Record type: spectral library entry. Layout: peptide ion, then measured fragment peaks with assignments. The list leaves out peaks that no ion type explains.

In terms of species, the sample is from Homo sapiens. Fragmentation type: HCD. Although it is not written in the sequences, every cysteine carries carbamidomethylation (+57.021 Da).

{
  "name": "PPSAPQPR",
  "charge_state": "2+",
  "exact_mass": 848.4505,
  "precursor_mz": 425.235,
  "mz_array": [157.10,167.08,167.12,175.12,185.09,195.11,238.12,255.15,256.13,272.17,376.71,497.29,568.32,655.36,752.41],
  "intensity_array": [2.4,2.4,3.1,11.3,3.5,2.9,4.8,4.8,3.0,6.4,69.3,30.1,22.6,59.5,100.0],
  "annotation": ["int(PS-CO)","int(PS-H2O)","a2+","y1+","int(PS)","b2+","int(PSA-H2O)","y2-NH3+","int(PSA)","y2+","y7++","y4+","y5+","y6+","y7+"]
}
ID confidence: near certain

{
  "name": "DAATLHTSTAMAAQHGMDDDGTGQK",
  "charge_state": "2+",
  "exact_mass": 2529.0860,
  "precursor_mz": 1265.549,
  "mz_array": [110.07,159.08,187.07,239.11,251.15,258.11,332.19,341.14,352.20,359.16,433.24,454.23,472.24,490.26,581.30,591.29,605.29,609.30,692.33,710.35,720.32,779.36,835.34,880.41,898.42,951.45,966.38,969.46,1011.92,1021.42,1023.40,1077.46,1100.49,1142.44,1160.46,1171.53,1242.56,1256.53,1257.04,1270.50,1271.48,1288.50,1342.52,1359.54,1370.63,1430.60,1507.68,1561.62,1733.70,1820.75,1921.80],
  "intensity_array": [68.8,18.3,32.4,24.2,13.2,51.3,34.1,92.2,21.4,70.6,15.4,55.2,29.6,98.6,50.7,15.6,59.9,72.9,24.4,64.0,48.6,24.0,38.0,28.1,25.7,37.6,22.1,28.2,14.3,16.1,100.0,15.4,31.7,17.9,73.4,47.4,30.8,17.2,43.8,17.7,24.7,16.5,14.4,30.4,33.3,37.8,19.9,19.3,17.8,42.5,53.8],
  "annotation": ["H immonium","a2+","b2+","int(HT)","int(LH)","b3+","y3+","b4-H2O+","int(TLH)","b4+","y4+","b5-H2O+","b5+","y5+","a6+","b6-H2O+","y6+","b6+","b7-H2O+","b7+","y7+","b8-H2O+","y8+","b9-H2O+","b9+","b10-H2O+","y9+","b10+","b20-H2O++","y20-NH3++","y10+","y21-H2O++","b11+","y11-H2O+","y11+","b12+","b13+","precursor-H2O++","precursor-NH3++","y12-H2O+","y12-NH3+","y12+","y13-NH3+","y13+","b14+","y14+","b15+","y15+","y17+","y18+","y19+"]
}
ID confidence: near certain

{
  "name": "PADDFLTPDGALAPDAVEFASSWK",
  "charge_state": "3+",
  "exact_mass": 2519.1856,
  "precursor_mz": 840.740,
  "mz_array": [185.09,185.13,213.09,215.14,242.15,270.11,284.12,333.19,341.15,383.19,399.15,420.22,454.23,507.26,546.22,578.30,618.80,641.29,659.30,725.36,742.34,760.35,854.41,953.47,1024.51,1025.51,1029.44,1082.49,1100.49,1139.54,1236.59,1307.63,1308.64],
  "intensity_array": [11.6,12.0,37.5,10.9,9.4,22.4,53.5,5.7,20.7,15.2,31.1,10.2,11.0,18.9,20.2,18.2,15.3,9.6,24.0,30.0,30.9,31.4,26.7,14.7,16.2,16.7,17.0,20.6,27.6,19.6,100.0,10.2,14.8],
  "annotation": ["int(PD-CO)","int(AL)","int(PD)","int(LT)","int(GAL)","int(PDG)","b3+","y2+","int(PDGA)","int(PDAV)","b4+","y3+","int(PDGAL)","y4+","b5+","y5+","y11++","b6-H2O+","b6+","y6+","b7-H2O+","b7+","y7+","y8+","y9+","y9+ isotope","b10+","b11-H2O+","b11+","y10+","y11+","y12+","y12+ isotope"]
}
ID confidence: near certain

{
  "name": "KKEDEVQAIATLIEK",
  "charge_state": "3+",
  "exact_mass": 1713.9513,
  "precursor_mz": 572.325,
  "mz_array": [129.10,130.09,147.11,157.13,185.13,199.18,215.14,227.18,228.13,245.08,258.14,268.17,276.15,286.17,365.19,368.23,389.24,399.26,429.22,455.73,456.23,464.74,484.79,501.27,502.33,603.37,612.30,630.31,656.40,674.41,711.36,729.37,787.49,858.53,911.45,928.48,969.56,986.58],
  "intensity_array": [15.8,5.1,7.9,12.8,7.3,14.7,6.8,5.8,7.4,9.7,16.8,23.0,17.4,6.8,6.8,6.4,22.7,10.6,5.6,6.2,6.6,9.2,14.3,7.4,12.5,36.7,11.4,14.3,8.7,100.0,7.9,17.6,37.8,38.7,5.5,15.7,8.5,5.4],
  "annotation": ["b2++","y1-NH3+","y1+","int(AI-CO)","int(AI)","int(LI-CO)","int(TL)","int(LI)","int(VQ)","int(ED)","y2-H2O+","int(IAT-H2O)","y2+","int(IAT)","b6++","b3-H2O+","y3+","int(IATL)","b7++","b8-H2O++","b8-NH3++","b8++","y9-H2O++","b4+","y4+","y5+","b5-H2O+","b5+","y6-H2O+","y6+","b6-H2O+","b6+","y7+","y8+","b8-NH3+","b8+","y9-NH3+","y9+"]
}
ID confidence: near certain

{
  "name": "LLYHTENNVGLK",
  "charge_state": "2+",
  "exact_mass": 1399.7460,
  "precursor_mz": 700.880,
  "mz_array": [110.07,129.10,130.09,136.07,147.11,199.18,227.17,239.11,260.19,273.13,301.13,317.22,493.24,497.26,499.30,506.26,527.30,578.79,587.79,610.32,691.88,773.41,874.46,985.47,1011.52,1141.56,1174.58],
  "intensity_array": [100.0,59.9,28.7,56.8,50.8,47.2,44.6,8.3,15.4,14.0,39.3,36.2,5.5,47.2,10.9,50.4,4.8,25.5,28.8,9.1,19.1,23.8,82.8,11.9,32.2,10.7,20.6],
  "annotation": ["H immonium","y1-H2O+","y1-NH3+","Y immonium","y1+","a2+","b2+","int(HT)","y2+","int(YH-CO)","int(YH)","y3+","b8++","y9-H2O++","a4+","y9++","b4+","y10-H2O++","y10++","b5-H2O+","precursor-H2O++","y7+","y8+","b8+","y9+","b10+","y10+"]
}
ID confidence: near certain

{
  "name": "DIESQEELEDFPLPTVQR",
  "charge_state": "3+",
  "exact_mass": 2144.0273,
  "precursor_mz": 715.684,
  "mz_array": [120.08,175.12,183.15,201.12,211.14,227.07,229.12,243.13,245.08,303.18,327.13,345.14,358.16,392.15,402.24,445.19,487.21,503.30,600.35,702.29,713.43,810.48,831.34,944.42,957.55,1188.49],
  "intensity_array": [45.6,5.7,24.1,25.3,13.9,1.6,8.0,2.9,2.9,2.3,1.6,2.1,10.8,1.7,2.8,1.8,1.6,5.9,100.0,3.5,8.0,68.5,5.8,3.1,3.3,6.9],
  "annotation": ["F immonium","y1+","int(PL-CO)","a2+","int(PL)","int(ED-H2O)","b2+","int(IE)","int(ED)","y2+","int(ESQ-H2O)","int(ESQ)","b3+","int(EDF)","y3+","b4+","int(ELED)","y4+","y5+","b6+","y6+","y7+","b7+","b8+","y8+","b10+"]
}
ID confidence: near certain